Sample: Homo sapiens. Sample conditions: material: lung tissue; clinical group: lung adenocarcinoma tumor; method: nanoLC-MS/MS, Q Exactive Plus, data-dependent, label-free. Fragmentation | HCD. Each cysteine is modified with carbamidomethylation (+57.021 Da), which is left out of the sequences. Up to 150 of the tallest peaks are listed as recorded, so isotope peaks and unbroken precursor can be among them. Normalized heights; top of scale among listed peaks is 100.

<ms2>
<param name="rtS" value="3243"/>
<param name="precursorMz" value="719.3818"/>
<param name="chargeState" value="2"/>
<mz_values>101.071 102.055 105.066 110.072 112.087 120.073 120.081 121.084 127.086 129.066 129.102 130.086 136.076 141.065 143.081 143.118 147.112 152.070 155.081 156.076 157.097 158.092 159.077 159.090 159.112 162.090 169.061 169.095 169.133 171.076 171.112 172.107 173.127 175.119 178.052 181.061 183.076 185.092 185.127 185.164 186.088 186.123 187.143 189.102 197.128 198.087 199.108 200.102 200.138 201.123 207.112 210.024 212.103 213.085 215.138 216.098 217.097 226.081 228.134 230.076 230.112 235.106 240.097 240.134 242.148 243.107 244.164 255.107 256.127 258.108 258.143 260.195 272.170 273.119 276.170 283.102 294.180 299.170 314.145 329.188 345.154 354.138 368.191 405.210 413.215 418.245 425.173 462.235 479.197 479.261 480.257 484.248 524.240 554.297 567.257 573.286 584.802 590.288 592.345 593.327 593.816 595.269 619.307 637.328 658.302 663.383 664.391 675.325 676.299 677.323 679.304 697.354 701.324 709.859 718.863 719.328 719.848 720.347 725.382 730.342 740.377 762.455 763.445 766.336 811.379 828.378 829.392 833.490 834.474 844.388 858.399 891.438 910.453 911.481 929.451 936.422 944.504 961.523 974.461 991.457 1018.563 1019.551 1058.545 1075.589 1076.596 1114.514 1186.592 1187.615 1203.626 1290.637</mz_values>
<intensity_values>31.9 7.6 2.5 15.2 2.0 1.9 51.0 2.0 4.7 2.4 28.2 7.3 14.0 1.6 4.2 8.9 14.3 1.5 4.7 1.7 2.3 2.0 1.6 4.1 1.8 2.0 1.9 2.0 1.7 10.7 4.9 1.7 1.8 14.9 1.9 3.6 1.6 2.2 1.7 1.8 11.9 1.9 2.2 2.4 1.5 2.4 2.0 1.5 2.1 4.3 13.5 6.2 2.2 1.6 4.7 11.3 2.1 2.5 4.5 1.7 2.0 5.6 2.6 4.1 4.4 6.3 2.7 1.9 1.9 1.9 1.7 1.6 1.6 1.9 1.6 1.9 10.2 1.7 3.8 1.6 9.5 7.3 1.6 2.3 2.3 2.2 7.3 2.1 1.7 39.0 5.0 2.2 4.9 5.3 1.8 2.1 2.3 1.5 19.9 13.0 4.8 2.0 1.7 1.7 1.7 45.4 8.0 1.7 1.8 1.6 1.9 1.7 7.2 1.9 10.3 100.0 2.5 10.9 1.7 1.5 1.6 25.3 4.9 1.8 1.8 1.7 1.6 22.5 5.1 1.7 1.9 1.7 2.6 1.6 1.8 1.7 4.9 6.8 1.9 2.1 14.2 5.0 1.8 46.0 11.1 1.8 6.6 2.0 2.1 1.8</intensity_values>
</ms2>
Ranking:
1. FSQGGQAVAIGQFK, probability 90%
PTMs: none; Backbone bonds with an ion: 10 of 13; Taxon: Homo sapiens
Annotated peaks:
* 147.112 = y1
* 294.180 = y2
* 479.261 = y4
* 592.345 = y5
* 663.383 = y6
* 762.455 = y7
* 833.490 = y8
* 1018.563 = y10
* 1075.589 = y11
* 1203.626 = y12
* 235.106 = b2
* 676.299 = b7
* 129.102 = y1-H2O
* 130.086 = y1-NH3
* 276.170 = y2-H2O
* 405.210 = y3-NH3
* 462.235 = y4-NH3
* 944.504 = y9-NH3
* 1058.545 = y11-NH3
* 593.816 = y12-NH3(2+)
* 637.328 = y13-NH3(2+)
* 217.097 = b2-H2O
* 345.154 = b3-H2O
* 658.302 = b7-H2O
* 829.392 = b9-NH3
* 207.112 = a2
* 143.118 = int. AV-CO
* 158.092 = int. QG-CO
* 171.112 = int. AV
* 172.107 = int. QA-CO
* 185.127 = int. AI
* 186.088 = int. QG
* 198.087 = int. SQ-H2O
* 200.102 = int. QA
* 216.098 = int. SQ
* 242.148 = int. AVA
* 243.107 = int. QGG
* 255.107 = int. SQG-H2O
* 273.119 = int. SQG
* 299.170 = int. QAV
* 314.145 = int. GGQA
* 101.071 = imm(Q)
* 120.081 = imm(F)
* 121.084 = imm(F) M+1
* 664.391 = y6 M+1
* 1076.596 = y11 M+1